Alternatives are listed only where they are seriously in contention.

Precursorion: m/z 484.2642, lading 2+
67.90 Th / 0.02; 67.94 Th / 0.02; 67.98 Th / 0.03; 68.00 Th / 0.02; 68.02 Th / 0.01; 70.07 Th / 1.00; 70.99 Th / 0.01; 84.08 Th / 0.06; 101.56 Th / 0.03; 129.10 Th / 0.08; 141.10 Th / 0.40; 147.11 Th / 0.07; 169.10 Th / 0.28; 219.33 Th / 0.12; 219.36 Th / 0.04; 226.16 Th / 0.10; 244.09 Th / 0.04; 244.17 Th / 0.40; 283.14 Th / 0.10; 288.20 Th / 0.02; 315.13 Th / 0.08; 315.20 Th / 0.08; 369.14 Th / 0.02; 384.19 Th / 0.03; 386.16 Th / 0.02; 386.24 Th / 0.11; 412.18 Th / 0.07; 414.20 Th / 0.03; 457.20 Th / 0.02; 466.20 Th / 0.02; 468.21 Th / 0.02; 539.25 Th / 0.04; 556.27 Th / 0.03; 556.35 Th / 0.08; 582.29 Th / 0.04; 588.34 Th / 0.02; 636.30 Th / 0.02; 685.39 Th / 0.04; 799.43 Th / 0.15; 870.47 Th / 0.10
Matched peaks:
147.11	y1
244.17	y2
315.20	y3
386.24	y4
556.35	y6
685.39	y7
799.43	y8
870.47	y9
169.10	b2
283.14	b3
412.18	b4
582.29	b6
129.10	y1-H2O
226.16	y2-H2O
466.20	b5-NH3
636.30	b7-NH3
141.10	a2
384.19	a4
244.09	internal-NE
315.13	internal-ANE
386.16	internal-ANEA
414.20	internal-NEAV
70.07	P immonium
84.08	K-NH3 immonium
Candidates:
  PANEAVAAPK (0.99)
Chemical formula: C42H70N12O14
Monoisotopic mass: 966.5134 Da
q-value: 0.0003
Species: Drosophila melanogaster
Precursor neutral mass: 966.514 Da

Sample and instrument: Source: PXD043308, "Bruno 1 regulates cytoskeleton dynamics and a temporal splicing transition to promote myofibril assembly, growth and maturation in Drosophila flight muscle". The analysed material came from Drosophila melanogaster. Digestion: trypsin. Recorded with HCD fragmentation (instrument: Q Exactive HF).